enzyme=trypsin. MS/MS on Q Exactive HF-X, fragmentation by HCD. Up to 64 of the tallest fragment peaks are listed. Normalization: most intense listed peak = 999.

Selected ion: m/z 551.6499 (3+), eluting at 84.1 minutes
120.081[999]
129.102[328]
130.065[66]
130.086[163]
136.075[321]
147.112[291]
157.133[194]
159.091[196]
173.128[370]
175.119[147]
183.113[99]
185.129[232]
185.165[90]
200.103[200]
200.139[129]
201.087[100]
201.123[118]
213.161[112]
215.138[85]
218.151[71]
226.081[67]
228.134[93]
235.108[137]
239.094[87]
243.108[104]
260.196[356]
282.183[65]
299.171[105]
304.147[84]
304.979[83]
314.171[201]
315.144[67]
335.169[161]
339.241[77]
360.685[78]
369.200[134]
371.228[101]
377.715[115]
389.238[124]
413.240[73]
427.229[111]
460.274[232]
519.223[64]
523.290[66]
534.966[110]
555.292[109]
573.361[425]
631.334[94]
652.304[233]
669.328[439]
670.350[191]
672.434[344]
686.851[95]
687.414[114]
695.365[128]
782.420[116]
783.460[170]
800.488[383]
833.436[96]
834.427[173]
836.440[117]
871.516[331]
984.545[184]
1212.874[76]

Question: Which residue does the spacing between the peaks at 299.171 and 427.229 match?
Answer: The residue matching the gap of 128.058 is glutamine (Q), residue mass 128.059.

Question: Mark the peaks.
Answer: 147.112 is y1, 260.196 is y2, 389.238 is y3, 460.274 is y4, 573.361 is y5, 672.434 is y6, 800.488 is y7, 871.516 is y8, 185.129 is b2, 299.171 is b3, 427.229 is b4, 555.292 is b5, 669.328 is b6, 782.420 is b7, 129.102 is y1-H2O, 130.086 is y1-NH3, 371.228 is y3-H2O, 783.460 is y7-NH3, 652.304 is b6-NH3, 836.440 is b8-NH3, 157.133 is a2, 185.165 is internal VL-CO, 200.103 is internal AQ, 200.139 is internal NI-CO, 201.087 is internal AE, 213.161 is internal VL, 228.134 is internal NI, 243.108 is internal NQ, 314.171 is internal LAE, 413.240 is internal VLAE

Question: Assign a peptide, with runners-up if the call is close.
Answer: LANQQNIAQVLAELK (high, 99%)

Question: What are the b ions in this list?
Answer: b2, b3, b4, b5, b6 and b7.

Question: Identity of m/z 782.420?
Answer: The peak at m/z 782.420 is b7: the first 7 residues (LANQQNI), charge 1+.

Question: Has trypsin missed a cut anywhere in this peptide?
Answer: Zero.

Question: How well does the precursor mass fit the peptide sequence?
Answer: Against the calculated m/z of 551.6492, the error is +1.3 ppm.